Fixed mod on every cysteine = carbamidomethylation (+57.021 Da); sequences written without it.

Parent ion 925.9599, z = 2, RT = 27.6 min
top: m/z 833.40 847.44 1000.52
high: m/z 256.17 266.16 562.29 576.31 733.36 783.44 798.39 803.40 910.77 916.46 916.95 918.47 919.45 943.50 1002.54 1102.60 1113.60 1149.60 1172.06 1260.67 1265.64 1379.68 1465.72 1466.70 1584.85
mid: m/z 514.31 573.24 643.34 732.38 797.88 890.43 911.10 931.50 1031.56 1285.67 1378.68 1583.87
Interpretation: GSGGAGGFFLGPNGLGTSAAR (prob. 90%)
Modified residues: none | Chemical formula: C80H123N25O26 | Monoisotopic mass: 1849.9071 Da | Precursor mass error: -1.0 ppm | Cleavages seen: 5 of 20 | Precursor neutral mass: 1849.905 Da | Residues whose order the peaks leave open: G1-F8, P12-L15, G16-R21
Identified fragments: 1000.52 y11 | 833.40 b10-H2O | 1113.60 y12 | 943.50 y10 | 1260.67 y13 | 916.95 precursor-H2O++ | 562.29 y6 | 573.24 b8-H2O
Probable second peptide in the scan: ALAESGGDFAKAEEWLR, 2+, precursor 925.46. Ions: 256.17 b3 | 803.40 y6 | 931.50 y7 | 1002.54 y8 | 1149.60 y9 | 1378.68 y12

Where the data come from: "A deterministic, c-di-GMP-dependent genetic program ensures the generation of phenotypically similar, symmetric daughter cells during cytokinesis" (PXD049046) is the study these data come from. This sample is of Myxococcus xanthus origin. The protein sample was treated with trypsin for digestion. Instrument = Orbitrap Exploris 480; fragmentation = HCD.